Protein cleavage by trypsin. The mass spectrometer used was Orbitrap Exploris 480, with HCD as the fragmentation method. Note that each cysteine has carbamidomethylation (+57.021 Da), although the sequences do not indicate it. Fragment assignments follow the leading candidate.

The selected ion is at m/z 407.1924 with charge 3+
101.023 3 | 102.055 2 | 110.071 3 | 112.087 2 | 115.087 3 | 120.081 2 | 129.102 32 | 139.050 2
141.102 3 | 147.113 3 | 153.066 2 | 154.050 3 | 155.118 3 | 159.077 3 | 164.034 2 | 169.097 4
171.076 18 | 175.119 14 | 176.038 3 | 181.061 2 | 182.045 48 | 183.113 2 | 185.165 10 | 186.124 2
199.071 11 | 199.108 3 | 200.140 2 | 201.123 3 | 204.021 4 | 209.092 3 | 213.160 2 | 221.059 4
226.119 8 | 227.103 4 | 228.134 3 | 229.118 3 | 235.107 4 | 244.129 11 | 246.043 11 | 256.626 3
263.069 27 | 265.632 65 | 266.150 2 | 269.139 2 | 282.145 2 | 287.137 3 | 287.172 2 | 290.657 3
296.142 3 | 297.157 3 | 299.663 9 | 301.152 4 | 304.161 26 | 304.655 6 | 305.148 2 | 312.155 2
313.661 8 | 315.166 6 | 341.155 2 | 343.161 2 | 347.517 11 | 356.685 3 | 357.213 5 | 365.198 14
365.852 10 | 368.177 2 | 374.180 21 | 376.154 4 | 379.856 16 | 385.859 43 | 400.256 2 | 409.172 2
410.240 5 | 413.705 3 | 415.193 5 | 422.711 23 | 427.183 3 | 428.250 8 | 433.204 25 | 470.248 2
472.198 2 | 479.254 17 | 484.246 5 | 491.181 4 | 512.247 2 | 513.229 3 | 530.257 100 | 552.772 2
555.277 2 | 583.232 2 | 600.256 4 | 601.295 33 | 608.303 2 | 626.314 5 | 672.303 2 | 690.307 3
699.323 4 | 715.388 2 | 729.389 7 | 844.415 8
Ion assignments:
| m/z | ion |
|---|---|
| 175.12 | y1 +R |
| 304.16 | y2 +E |
| 433.20 | y3 +E |
| 530.26 | y4 +P |
| 265.63 | y4^2 |
| 601.30 | y5 +A |
| 301.15 | y5^2 |
| 729.39 | y6 +K |
| 365.20 | y6^2 |
| 844.42 | y7 +D |
| 422.71 | y7^2 |
| 282.15 | y7^3 |
| 479.25 | y8^2 +I |
| 552.77 | y9^2 +M[+15.9949] |
| 263.07 | b2 +DM[+15.9949] |
| 376.15 | b3 +I |
| 491.18 | b4 +D |
| 690.31 | b6 +KA |
| 287.14 | y2-17 |
| 415.19 | y3-18 |
| 512.25 | y4-18 |
| 513.23 | y4-17 |
| 256.63 | y4-18^2 |
| 356.69 | y6-17^2 |
| 413.71 | y7-18^2 |
| 470.25 | y8-18^2 |
| 199.07 | b2-64 |
| 312.16 | b3-64 |
| 427.18 | b4-64 |
| 555.28 | b5-64 |
| 626.31 | b6-64 |
| 672.30 | b6-18 |
| 385.86 | p-64^3 |
| 141.10 | AP-28 internal |
| 169.10 | AP internal |
| 199.11 | PE-28 internal |
| 200.14 | KA internal |
| 201.12 | ID-28 internal |
| 209.09 | PE-18 internal |
| 227.10 | PE internal |
| 229.12 | ID internal |
| 244.13 | DK internal |
| 315.17 | DKA internal |
| 357.21 | IDK internal |
| 428.25 | IDKA internal |
| 102.06 | immonium E |
| 112.09 | immonium R-17 |
Proposed sequence: DM[+15.9949]IDKAPEER
Conf.: confident, 99%
Mods: oxidation on M2 | Theoretical neutral mass: 1218.5551 Da | Share of listed intensity explained: 62% | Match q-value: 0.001 | From protein: Elongation factor Tu (tuf1, D6B595) | Residues: 50-59 | Observed mass: 1218.555 Da | Cleavage: one end was not made by the enzyme